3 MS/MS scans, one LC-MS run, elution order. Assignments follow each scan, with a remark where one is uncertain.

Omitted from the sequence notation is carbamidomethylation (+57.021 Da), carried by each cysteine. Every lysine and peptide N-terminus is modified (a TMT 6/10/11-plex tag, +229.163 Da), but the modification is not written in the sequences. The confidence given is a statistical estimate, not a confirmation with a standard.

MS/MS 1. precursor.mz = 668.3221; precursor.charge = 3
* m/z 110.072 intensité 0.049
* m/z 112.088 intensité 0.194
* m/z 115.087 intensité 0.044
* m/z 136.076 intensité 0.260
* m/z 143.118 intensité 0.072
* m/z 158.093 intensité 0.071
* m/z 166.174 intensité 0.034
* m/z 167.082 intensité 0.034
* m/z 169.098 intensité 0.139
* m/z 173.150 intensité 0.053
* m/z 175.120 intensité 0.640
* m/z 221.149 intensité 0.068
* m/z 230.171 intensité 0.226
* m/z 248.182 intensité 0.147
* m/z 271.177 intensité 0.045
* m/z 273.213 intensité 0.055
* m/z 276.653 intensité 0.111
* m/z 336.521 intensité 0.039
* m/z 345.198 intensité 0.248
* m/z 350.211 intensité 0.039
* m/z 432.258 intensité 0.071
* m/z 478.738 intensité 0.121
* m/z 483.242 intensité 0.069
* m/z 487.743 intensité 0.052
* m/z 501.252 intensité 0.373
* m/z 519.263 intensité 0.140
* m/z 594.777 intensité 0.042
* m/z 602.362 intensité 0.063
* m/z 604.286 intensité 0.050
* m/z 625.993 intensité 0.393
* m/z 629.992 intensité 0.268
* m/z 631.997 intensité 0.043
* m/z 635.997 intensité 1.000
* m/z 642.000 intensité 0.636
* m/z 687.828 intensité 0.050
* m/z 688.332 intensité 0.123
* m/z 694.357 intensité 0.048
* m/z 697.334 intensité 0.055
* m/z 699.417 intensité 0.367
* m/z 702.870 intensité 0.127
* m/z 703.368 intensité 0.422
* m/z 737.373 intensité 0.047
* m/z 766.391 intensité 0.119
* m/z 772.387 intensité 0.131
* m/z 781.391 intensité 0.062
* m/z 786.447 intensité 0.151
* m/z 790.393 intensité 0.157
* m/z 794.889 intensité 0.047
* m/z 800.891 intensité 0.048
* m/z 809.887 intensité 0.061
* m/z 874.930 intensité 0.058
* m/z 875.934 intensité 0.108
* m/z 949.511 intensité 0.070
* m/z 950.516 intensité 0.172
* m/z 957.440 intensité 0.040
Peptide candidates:
1. DSS[Phospho]PSRDYSPAVSGLR (confidence 0.60)
2. DSSPS[Phospho]RDYSPAVSGLR (confidence 0.30)
3. DS[Phospho]SPSRDYSPAVSGLR (confidence 0.05)
Localization is not certain.
Protein: Microtubule-associated serine/threonine-protein kinase 1 (Mast1, Q9R1L5) | Residues: 952-967
Assignments for the first candidate:
* m/z 110.072 intensité 0.049 unknown
* m/z 112.088 intensité 0.194 R-NH3 immonium
* m/z 115.087 intensité 0.044 unknown
* m/z 136.076 intensité 0.260 Y immonium
* m/z 143.118 intensité 0.072 unknown
* m/z 158.093 intensité 0.071 y1-NH3+
* m/z 166.174 intensité 0.034 unknown
* m/z 167.082 intensité 0.034 unknown
* m/z 169.098 intensité 0.139 unknown
* m/z 173.150 intensité 0.053 unknown
* m/z 175.120 intensité 0.640 y1+
* m/z 221.149 intensité 0.068 unknown
* m/z 230.171 intensité 0.226 whole tag
* m/z 248.182 intensité 0.147 unknown
* m/z 271.177 intensité 0.045 y2-NH3+
* m/z 273.213 intensité 0.055 unknown
* m/z 276.653 intensité 0.111 unknown
* m/z 336.521 intensité 0.039 unknown
* m/z 345.198 intensité 0.248 b1+
* m/z 350.211 intensité 0.039 y7++
* m/z 432.258 intensité 0.071 y4+
* m/z 478.738 intensité 0.121 b7-H3PO4++
* m/z 483.242 intensité 0.069 unknown
* m/z 487.743 intensité 0.052 unknown
* m/z 501.252 intensité 0.373 b3-H3PO4+
* m/z 519.263 intensité 0.140 unknown
* m/z 594.777 intensité 0.042 unknown
* m/z 602.362 intensité 0.063 y6+
* m/z 604.286 intensité 0.050 unknown
* m/z 625.993 intensité 0.393 unknown
* m/z 629.992 intensité 0.268 unknown
* m/z 631.997 intensité 0.043 unknown
* m/z 635.997 intensité 1.000 unknown
* m/z 642.000 intensité 0.636 unknown
* m/z 687.828 intensité 0.050 b11-H3PO4++
* m/z 688.332 intensité 0.123 unknown
* m/z 694.357 intensité 0.048 y13-NH3++
* m/z 697.334 intensité 0.055 unknown
* m/z 699.417 intensité 0.367 y7+
* m/z 702.870 intensité 0.127 y13++
* m/z 703.368 intensité 0.422 unknown
* m/z 737.373 intensité 0.047 unknown
* m/z 766.391 intensité 0.119 unknown
* m/z 772.387 intensité 0.131 unknown
* m/z 781.391 intensité 0.062 unknown
* m/z 786.447 intensité 0.151 y8+
* m/z 790.393 intensité 0.157 unknown
* m/z 794.889 intensité 0.047 unknown
* m/z 800.891 intensité 0.048 unknown
* m/z 809.887 intensité 0.061 unknown
* m/z 874.930 intensité 0.058 unknown
* m/z 875.934 intensité 0.108 unknown
* m/z 949.511 intensité 0.070 y9+
* m/z 950.516 intensité 0.172 unknown
* m/z 957.440 intensité 0.040 unknown

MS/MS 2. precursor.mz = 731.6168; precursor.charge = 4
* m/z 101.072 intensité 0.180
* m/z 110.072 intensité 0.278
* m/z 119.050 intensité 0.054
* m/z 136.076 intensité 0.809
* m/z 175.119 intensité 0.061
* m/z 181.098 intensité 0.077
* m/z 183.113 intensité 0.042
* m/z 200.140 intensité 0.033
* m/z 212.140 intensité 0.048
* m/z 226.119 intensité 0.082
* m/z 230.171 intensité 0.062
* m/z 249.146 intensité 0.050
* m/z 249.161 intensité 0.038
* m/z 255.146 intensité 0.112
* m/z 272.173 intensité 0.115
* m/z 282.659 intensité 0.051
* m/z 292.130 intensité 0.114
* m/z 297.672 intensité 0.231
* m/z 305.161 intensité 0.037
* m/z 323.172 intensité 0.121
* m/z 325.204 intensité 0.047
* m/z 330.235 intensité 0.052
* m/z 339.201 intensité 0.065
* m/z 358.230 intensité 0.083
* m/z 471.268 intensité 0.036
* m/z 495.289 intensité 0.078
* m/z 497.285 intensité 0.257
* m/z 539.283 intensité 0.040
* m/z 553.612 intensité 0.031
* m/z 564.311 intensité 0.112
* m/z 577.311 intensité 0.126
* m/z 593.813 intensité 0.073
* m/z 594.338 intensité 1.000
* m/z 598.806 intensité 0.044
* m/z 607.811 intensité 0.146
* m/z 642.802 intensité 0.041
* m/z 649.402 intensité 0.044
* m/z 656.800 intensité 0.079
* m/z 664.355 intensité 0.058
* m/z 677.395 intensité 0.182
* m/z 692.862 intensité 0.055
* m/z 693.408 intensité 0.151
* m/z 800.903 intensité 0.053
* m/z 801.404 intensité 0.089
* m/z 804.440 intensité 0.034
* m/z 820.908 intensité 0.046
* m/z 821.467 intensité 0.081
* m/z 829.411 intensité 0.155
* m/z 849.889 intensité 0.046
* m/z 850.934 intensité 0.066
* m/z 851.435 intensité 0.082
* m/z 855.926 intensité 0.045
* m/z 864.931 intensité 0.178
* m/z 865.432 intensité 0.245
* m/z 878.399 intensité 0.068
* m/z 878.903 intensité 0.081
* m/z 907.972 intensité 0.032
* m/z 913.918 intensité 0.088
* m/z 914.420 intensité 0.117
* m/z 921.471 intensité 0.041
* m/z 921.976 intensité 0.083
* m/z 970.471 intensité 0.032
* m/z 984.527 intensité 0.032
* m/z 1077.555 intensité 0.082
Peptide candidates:
1. QHS[Phospho]LPSSEHLGTDGALYQVPPQPR (confidence 0.99)
PTMs: phosphorylation on S3 | Molecular formula: C122[13C]4H197N35[15N]O42P | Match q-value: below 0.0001 | Protein: NCK-interacting protein with SH3 domain (Nckipsd, Q9ESJ4) | Residues: 145-168 | Residues whose order the peaks leave open: S3-H9, L10-D13, P21-Q22
Assignments:
* m/z 101.072 intensité 0.180 Q immonium
* m/z 110.072 intensité 0.278 H immonium
* m/z 119.050 intensité 0.054 unknown
* m/z 136.076 intensité 0.809 Y immonium
* m/z 175.119 intensité 0.061 y1+
* m/z 181.098 intensité 0.077 unknown
* m/z 183.113 intensité 0.042 unknown
* m/z 200.140 intensité 0.033 unknown
* m/z 212.140 intensité 0.048 unknown
* m/z 226.119 intensité 0.082 internal PQ
* m/z 230.171 intensité 0.062 whole tag
* m/z 249.146 intensité 0.050 y4++
* m/z 249.161 intensité 0.038 unknown
* m/z 255.146 intensité 0.112 y2-NH3+
* m/z 272.173 intensité 0.115 y2+
* m/z 282.659 intensité 0.051 b3-H3PO4++
* m/z 292.130 intensité 0.114 internal YQ
* m/z 297.672 intensité 0.231 y5++
* m/z 305.161 intensité 0.037 unknown
* m/z 323.172 intensité 0.121 internal PPQ
* m/z 325.204 intensité 0.047 unknown
* m/z 330.235 intensité 0.052 a1+
* m/z 339.201 intensité 0.065 b4-H3PO4++
* m/z 358.230 intensité 0.083 b1+
* m/z 471.268 intensité 0.036 unknown
* m/z 495.289 intensité 0.078 b2+
* m/z 497.285 intensité 0.257 y4+
* m/z 539.283 intensité 0.040 b8-H3PO4++
* m/z 553.612 intensité 0.031 unknown
* m/z 564.311 intensité 0.112 b3-H3PO4+
* m/z 577.311 intensité 0.126 y5-NH3+
* m/z 593.813 intensité 0.073 unknown
* m/z 594.338 intensité 1.000 y5+
* m/z 598.806 intensité 0.044 unknown
* m/z 607.811 intensité 0.146 b9-H3PO4++
* m/z 642.802 intensité 0.041 unknown
* m/z 649.402 intensité 0.044 unknown
* m/z 656.800 intensité 0.079 b9++
* m/z 664.355 intensité 0.058 b10-H3PO4++
* m/z 677.395 intensité 0.182 b4-H3PO4+
* m/z 692.862 intensité 0.055 b11-H3PO4++
* m/z 693.408 intensité 0.151 y6+
* m/z 800.903 intensité 0.053 b13-H3PO4++
* m/z 801.404 intensité 0.089 b13-H3PO4++ isotope
* m/z 804.440 intensité 0.034 y7-NH3+
* m/z 820.908 intensité 0.046 unknown
* m/z 821.467 intensité 0.081 y7+
* m/z 829.411 intensité 0.155 b14-H3PO4++
* m/z 849.889 intensité 0.046 b13++
* m/z 850.934 intensité 0.066 unknown
* m/z 851.435 intensité 0.082 unknown
* m/z 855.926 intensité 0.045 unknown
* m/z 864.931 intensité 0.178 b15-H3PO4++
* m/z 865.432 intensité 0.245 b15-H3PO4++ isotope
* m/z 878.399 intensité 0.068 b14++
* m/z 878.903 intensité 0.081 b14++ isotope
* m/z 907.972 intensité 0.032 unknown
* m/z 913.918 intensité 0.088 b15++
* m/z 914.420 intensité 0.117 b15++ isotope
* m/z 921.471 intensité 0.041 b16-H3PO4++
* m/z 921.976 intensité 0.083 b16-H3PO4++ isotope
* m/z 970.471 intensité 0.032 b16++
* m/z 984.527 intensité 0.032 y8+
* m/z 1077.555 intensité 0.082 b8-H3PO4+

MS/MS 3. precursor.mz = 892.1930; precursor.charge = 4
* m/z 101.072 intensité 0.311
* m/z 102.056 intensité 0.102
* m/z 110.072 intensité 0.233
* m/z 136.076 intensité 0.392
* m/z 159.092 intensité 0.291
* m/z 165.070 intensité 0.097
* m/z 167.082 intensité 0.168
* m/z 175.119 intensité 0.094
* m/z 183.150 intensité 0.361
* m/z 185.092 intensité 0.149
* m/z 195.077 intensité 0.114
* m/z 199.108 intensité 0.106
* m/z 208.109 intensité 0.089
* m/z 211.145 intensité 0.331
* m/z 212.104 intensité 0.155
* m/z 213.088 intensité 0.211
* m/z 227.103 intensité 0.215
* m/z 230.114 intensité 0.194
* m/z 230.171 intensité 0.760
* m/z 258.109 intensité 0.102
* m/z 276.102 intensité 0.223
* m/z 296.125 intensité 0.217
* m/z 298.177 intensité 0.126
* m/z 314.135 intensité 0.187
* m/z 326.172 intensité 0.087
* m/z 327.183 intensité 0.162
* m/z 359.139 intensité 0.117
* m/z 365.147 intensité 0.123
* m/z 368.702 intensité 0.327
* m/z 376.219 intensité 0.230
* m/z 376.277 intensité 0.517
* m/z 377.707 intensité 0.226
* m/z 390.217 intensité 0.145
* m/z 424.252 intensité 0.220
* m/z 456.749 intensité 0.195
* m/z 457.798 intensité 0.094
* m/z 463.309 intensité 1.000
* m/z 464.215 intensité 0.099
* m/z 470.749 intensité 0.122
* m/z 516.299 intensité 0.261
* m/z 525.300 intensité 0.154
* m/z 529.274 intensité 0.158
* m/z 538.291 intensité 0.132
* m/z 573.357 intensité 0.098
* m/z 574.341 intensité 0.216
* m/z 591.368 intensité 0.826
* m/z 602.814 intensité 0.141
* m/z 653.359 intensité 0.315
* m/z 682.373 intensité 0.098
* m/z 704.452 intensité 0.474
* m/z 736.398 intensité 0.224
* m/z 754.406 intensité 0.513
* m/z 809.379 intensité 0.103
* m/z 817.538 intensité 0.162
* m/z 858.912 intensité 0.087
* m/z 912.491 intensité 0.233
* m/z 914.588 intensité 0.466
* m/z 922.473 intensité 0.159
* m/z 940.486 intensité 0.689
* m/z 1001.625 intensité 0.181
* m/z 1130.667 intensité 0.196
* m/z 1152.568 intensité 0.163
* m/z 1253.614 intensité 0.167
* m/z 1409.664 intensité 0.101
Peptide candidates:
1. GHTQTWPDTSS[Phospho]PEVM[Oxidation]QTQVESPLLQSK (confidence 0.70)
2. GHTQTWPDTS[Phospho]SPEVM[Oxidation]QTQVESPLLQSK (confidence 0.20)
3. GHTQTWPDTSSPEVM[Oxidation]QT[Phospho]QVESPLLQSK (confidence 0.05)
Localization is not certain.
Protein: Serine/arginine repetitive matrix protein 2 (Srrm2, Q8BTI8) | Residues: 1028-1054
Assignments for the first candidate:
* m/z 101.072 intensité 0.311 Q immonium
* m/z 102.056 intensité 0.102 E immonium
* m/z 110.072 intensité 0.233 H immonium
* m/z 136.076 intensité 0.392 unknown
* m/z 159.092 intensité 0.291 W immonium
* m/z 165.070 intensité 0.097 unknown
* m/z 167.082 intensité 0.168 internal SP-H2O
* m/z 175.119 intensité 0.094 unknown
* m/z 183.150 intensité 0.361 internal PL-CO
* m/z 185.092 intensité 0.149 internal SP
* m/z 195.077 intensité 0.114 unknown
* m/z 199.108 intensité 0.106 internal PE-CO
* m/z 208.109 intensité 0.089 unknown
* m/z 211.145 intensité 0.331 internal PL
* m/z 212.104 intensité 0.155 internal TQ-H2O
* m/z 213.088 intensité 0.211 internal PD
* m/z 227.103 intensité 0.215 internal PE
* m/z 230.114 intensité 0.194 internal TQ
* m/z 230.171 intensité 0.760 whole tag
* m/z 258.109 intensité 0.102 unknown
* m/z 276.102 intensité 0.223 internal M[Oxidation]Q
* m/z 296.125 intensité 0.217 internal PDT-H2O
* m/z 298.177 intensité 0.126 internal SPL
* m/z 314.135 intensité 0.187 internal PDT
* m/z 326.172 intensité 0.087 internal PEV
* m/z 327.183 intensité 0.162 b4++
* m/z 359.139 intensité 0.117 unknown
* m/z 365.147 intensité 0.123 unknown
* m/z 368.702 intensité 0.327 b5-H2O++
* m/z 376.219 intensité 0.230 unknown
* m/z 376.277 intensité 0.517 y1+
* m/z 377.707 intensité 0.226 b5++
* m/z 390.217 intensité 0.145 unknown
* m/z 424.252 intensité 0.220 b2+
* m/z 456.749 intensité 0.195 unknown
* m/z 457.798 intensité 0.094 y6++
* m/z 463.309 intensité 1.000 y2+
* m/z 464.215 intensité 0.099 unknown
* m/z 470.749 intensité 0.122 b6++
* m/z 516.299 intensité 0.261 unknown
* m/z 525.300 intensité 0.154 b3+
* m/z 529.274 intensité 0.158 unknown
* m/z 538.291 intensité 0.132 unknown
* m/z 573.357 intensité 0.098 y3-H2O+
* m/z 574.341 intensité 0.216 y3-NH3+
* m/z 591.368 intensité 0.826 y3+
* m/z 602.814 intensité 0.141 unknown
* m/z 653.359 intensité 0.315 b4+
* m/z 682.373 intensité 0.098 unknown
* m/z 704.452 intensité 0.474 y4+
* m/z 736.398 intensité 0.224 b5-H2O+
* m/z 754.406 intensité 0.513 b5+
* m/z 809.379 intensité 0.103 unknown
* m/z 817.538 intensité 0.162 y5+
* m/z 858.912 intensité 0.087 unknown
* m/z 912.491 intensité 0.233 a6+
* m/z 914.588 intensité 0.466 y6+
* m/z 922.473 intensité 0.159 b6-H2O+
* m/z 940.486 intensité 0.689 b6+
* m/z 1001.625 intensité 0.181 y7+
* m/z 1130.667 intensité 0.196 y8+
* m/z 1152.568 intensité 0.163 b8+
* m/z 1253.614 intensité 0.167 b9+
* m/z 1409.664 intensité 0.101 b11-H3PO4+

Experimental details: In terms of species, the sample is from Mus musculus. Sample conditions: method: TMT labelled, phosphopeptide enrichment, LC-MS/MS. Digestion: trypsin. Fragmented by HCD.